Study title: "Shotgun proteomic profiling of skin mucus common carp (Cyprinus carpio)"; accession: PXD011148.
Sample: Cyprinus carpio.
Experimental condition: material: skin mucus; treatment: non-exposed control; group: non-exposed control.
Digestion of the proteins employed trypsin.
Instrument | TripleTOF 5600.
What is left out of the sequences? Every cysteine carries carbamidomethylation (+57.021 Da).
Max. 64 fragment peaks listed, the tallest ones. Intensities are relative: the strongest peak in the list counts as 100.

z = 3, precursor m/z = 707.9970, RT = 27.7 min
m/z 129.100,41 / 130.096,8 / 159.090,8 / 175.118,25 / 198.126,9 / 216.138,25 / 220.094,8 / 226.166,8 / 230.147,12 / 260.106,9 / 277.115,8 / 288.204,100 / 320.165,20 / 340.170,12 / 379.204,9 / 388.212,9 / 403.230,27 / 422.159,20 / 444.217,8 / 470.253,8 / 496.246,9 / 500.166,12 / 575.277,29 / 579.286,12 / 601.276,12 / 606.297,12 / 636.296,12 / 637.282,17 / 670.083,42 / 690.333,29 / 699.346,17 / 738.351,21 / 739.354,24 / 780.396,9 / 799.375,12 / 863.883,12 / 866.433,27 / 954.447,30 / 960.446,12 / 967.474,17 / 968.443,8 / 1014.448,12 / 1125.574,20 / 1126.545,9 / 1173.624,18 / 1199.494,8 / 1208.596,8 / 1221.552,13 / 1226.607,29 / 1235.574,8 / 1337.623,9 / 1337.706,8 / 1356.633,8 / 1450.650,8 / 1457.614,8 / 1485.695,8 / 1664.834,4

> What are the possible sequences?
1. SKYEEMQTSATKYGDDLR, firm, 99%

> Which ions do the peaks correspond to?
y1: 175.118
b2-H2O: 198.126
b2: 216.138
MQ internal: 260.106
y2: 288.204
b3: 379.204
y3: 403.230
y5: 575.277
b5: 637.282
y6: 738.351
y14-NH3++: 799.375
y15-NH3++: 863.883
y7: 866.433
y8: 967.474
y10: 1125.574
y11-H2O: 1208.596
y11: 1226.607
y12-NH3: 1337.623
y13: 1485.695

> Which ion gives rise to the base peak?
m/z 288.204 is assigned as y2, that is, the last 2 residues (LR), charge 1+.

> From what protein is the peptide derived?
Keratin 8 (A0A8C2IJM2), residues 302 to 319 (other genes whose proteins hold it: 12).